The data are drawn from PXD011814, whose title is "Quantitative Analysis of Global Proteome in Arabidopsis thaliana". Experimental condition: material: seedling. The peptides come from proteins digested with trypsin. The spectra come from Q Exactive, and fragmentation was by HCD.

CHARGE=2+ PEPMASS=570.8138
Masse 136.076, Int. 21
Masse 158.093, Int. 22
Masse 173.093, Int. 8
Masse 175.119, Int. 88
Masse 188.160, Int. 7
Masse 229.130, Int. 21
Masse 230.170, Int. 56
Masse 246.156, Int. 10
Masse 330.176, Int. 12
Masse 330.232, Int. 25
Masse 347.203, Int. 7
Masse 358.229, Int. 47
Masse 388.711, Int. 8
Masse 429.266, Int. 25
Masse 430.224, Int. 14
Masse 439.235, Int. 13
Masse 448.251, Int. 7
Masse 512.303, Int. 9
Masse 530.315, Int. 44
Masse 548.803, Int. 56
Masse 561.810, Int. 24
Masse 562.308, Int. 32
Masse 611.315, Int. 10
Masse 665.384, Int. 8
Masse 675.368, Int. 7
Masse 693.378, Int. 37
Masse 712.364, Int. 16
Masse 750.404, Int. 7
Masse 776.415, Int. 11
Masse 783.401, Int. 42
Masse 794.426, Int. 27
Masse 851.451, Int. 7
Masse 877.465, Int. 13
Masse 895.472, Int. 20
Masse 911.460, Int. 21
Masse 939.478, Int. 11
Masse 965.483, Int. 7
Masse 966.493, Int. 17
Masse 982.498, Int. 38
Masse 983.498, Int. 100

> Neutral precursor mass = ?
(m/z − 1.00728) × 2 = 1139.613 Da.

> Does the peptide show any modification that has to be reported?
Yes, the peptide has a TMT 6/10/11-plex tag on the N-terminus.

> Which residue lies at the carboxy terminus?
R = arginine.

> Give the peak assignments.
immonium Y 136.076
y1-NH3 158.093
AT internal 173.093
y1 175.119
y2-NH3 229.130
whole tag 230.170
y2 246.156
y3-NH3 330.176
a1 330.232
y3 347.203
b1 358.229
b2 429.266
y4 448.251
b3-H2O 512.303
b3 530.315
prec-H2O 2+ 561.810
prec-H2O 2+ iso1 562.308
y5 611.315
a4 665.384
b4-H2O 675.368
b4 693.378
y6 712.364
b5-H2O 776.415
y7 783.401
b5 794.426
b6-H2O 877.465
b6 895.472

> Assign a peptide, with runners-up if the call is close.
(tmt)-QATYTTAR
Probability correct: 99%

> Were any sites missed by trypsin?
It has none.

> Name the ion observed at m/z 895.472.
m/z 895.472: b6, the first 6 residues (QATYTT), charge 1+.

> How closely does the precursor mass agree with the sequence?
-0.6 ppm, based on a calculated m/z of 570.8142.

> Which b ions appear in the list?
b1, b2, b3, b4, b5 and b6.